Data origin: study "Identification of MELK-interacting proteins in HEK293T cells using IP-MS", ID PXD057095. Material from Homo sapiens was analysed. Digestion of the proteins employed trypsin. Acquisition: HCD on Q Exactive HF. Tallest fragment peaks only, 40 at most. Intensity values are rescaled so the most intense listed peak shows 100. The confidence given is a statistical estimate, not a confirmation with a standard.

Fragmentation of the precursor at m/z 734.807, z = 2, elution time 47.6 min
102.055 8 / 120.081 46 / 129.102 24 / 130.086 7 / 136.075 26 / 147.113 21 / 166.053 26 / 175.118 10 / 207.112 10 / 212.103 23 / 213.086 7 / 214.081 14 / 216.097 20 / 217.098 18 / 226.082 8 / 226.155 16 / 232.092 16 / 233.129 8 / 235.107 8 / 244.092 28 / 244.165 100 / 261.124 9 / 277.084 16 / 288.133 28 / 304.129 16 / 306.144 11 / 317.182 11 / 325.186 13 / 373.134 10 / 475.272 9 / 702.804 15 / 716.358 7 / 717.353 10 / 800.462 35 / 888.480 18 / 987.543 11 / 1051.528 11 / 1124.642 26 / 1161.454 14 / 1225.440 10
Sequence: NEEYFM[+15.9949]FPEPK + a sodium ion in place of a proton (+21.982 Da) (site open) (0.40); or none of these (0.60)
Measured neutral mass: 1467.599 Da
Fragment annotation: 102.06 is immonium E | 120.08 is immonium F | 129.10 is y1-H2O | 130.09 is y1-NH3 | 136.08 is immonium Y | 147.11 is y1 | 216.10 is a2 | 226.08 is b2-H2O | 226.16 is y2-H2O | 244.09 is b2 | 244.17 is y2 | 373.13 is b3 | 702.80 is precursor-CH4SO(2+) | 1161.45 is b9-CH4SO | 1225.44 is b9